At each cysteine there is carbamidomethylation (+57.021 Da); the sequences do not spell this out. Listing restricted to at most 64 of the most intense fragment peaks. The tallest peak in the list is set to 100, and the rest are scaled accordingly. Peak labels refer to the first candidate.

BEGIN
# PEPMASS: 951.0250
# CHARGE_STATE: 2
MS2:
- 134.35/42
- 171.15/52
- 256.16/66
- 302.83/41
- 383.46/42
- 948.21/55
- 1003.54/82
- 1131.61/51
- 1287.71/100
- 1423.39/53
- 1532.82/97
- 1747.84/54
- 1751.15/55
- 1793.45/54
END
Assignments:
y(9) 1003.54
y(10) 1131.61
y(12) 1287.71
y(15) 1532.82
b(3) 256.16
a(2) 171.15
ID: VVGLSSAGVQSSAEQVVRK (0.90)
Mods: none
Formula: C80H141N25O28
Monoisotopic mass: 1900.0378 Da
Error: -1.2 ppm
Bonds covered: 5 of 18
Taxon: Nitrososphaera viennensis
Order not shown by the fragments: V1-G3, S5-A7, G8-V9, S11-K19

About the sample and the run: The sample comes from Nitrososphaera viennensis EN76. The sample: strain: EN76; material: cells; treatment: copper limitation (TETA chelator); time: 13 days; extract: TRIzol protein extract. The digestion used trypsin. Instrument | Q Exactive Plus. Fragment m/z values are singly charged equivalents where a charge could be assigned, and as recorded otherwise.